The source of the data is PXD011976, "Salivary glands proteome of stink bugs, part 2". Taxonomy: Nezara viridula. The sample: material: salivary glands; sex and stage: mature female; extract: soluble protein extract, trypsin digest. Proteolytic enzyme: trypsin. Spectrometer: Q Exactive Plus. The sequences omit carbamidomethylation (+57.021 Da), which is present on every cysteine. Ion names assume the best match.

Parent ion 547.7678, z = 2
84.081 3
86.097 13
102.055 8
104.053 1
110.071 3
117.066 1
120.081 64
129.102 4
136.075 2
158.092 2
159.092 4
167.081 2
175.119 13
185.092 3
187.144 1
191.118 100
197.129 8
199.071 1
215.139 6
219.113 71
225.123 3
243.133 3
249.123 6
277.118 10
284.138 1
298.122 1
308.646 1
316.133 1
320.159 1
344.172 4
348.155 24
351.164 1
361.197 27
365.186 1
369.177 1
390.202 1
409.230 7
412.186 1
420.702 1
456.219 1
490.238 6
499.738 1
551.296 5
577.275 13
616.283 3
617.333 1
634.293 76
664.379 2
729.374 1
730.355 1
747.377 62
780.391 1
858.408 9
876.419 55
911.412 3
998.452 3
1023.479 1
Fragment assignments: 86.097 immonium L/I; 102.055 immonium E; 120.081 immonium F; 158.092 y1-NH3; 159.092 immonium W; 175.119 y1; 191.118 a2; 215.139 internal-EL-CO; 219.113 b2; 225.123 internal-EL-H2O; 243.133 internal-EL; 249.123 internal-FE-CO; 277.118 internal-FE; 308.646 y5-H2O++; 320.159 a3; 344.172 y2-NH3; 348.155 b3; 361.197 y2; 365.186 y6-H2O++; 390.202 internal-FEL; 490.238 y3; 577.275 y4; 616.283 y5-H2O; 634.293 y5; 730.355 y6-NH3; 747.377 y6; 858.408 y7-H2O; 876.419 y7; 1023.479 y8
Possible sequences:
1) AFELGSEWR, probability 0.99
Formula: C50H71N13O15 | Theoretical neutral mass: 1093.5193 Da | Error: +1.6 ppm | Matched intensity: 90% | Bonds covered: 8 of 8 | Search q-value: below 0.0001 | Taxon: Nezara viridula | Residues the ladder does not order: none